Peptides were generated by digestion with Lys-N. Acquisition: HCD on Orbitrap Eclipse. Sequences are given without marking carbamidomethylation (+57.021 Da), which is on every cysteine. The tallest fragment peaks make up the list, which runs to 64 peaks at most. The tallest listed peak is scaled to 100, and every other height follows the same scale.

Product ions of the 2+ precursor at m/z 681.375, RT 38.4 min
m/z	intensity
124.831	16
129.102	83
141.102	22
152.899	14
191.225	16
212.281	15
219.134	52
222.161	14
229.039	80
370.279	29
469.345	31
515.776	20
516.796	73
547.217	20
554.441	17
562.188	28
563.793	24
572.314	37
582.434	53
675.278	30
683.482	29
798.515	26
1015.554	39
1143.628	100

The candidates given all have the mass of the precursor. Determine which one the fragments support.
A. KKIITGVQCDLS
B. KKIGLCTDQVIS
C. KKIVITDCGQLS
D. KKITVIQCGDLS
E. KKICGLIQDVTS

Answer: C

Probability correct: 0.99
Interpreted peaks: 1143.628: b_10, 582.434: b_5, 219.134: y_2, 1015.554: b_9, 572.314: b_10^2, 469.345: b_4, 370.279: b_3, 683.482: b_6, 798.515: b_7, 563.793: b_10-NH3^2, 547.217: y_5-NH3, 554.441: a_5